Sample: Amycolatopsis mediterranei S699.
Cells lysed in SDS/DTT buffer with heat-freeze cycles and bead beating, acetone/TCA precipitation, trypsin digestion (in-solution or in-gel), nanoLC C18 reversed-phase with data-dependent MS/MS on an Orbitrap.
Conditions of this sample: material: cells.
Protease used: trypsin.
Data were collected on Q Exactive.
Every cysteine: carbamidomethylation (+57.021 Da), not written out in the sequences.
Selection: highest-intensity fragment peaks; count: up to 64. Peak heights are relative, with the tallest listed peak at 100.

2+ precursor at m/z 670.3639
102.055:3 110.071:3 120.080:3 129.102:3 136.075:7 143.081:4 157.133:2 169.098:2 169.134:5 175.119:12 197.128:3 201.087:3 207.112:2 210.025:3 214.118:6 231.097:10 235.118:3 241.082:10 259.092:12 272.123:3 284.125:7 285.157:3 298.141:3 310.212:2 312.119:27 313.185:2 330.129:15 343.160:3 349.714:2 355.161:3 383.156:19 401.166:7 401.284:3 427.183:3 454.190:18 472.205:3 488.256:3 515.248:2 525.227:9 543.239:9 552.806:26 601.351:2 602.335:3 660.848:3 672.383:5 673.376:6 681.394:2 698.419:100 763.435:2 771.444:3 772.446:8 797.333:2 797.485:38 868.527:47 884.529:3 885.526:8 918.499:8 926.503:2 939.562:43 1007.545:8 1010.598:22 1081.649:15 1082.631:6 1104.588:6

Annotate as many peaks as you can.
175.119  y1
401.284  y3
698.419  y6
349.714  y6++
797.485  y7
868.527  y8
939.562  y9
1010.598  y10
259.092  b2
330.129  b3
401.166  b4
472.205  b5
543.239  b6
681.394  y6-NH3
241.082  b2-H2O
312.119  b3-H2O
383.156  b4-H2O
454.190  b5-H2O
525.227  b6-H2O
102.055  a1
231.097  a2
515.248  a6
143.081  int(AA)
169.098  int(PA)
169.134  int(VP-CO)
197.128  int(VP)
201.087  int(EA)
214.118  int(AAA)
272.123  int(EAA)
285.157  int(AAAA)
298.141  int(PAE)
313.185  int(AAAV)
343.160  int(EAAA)

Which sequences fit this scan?
EEAAAAVPAELLR (0.99)

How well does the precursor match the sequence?
Computed m/z 670.3644, giving -0.8 ppm error.

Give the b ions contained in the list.
b2, b3, b4, b5 and b6.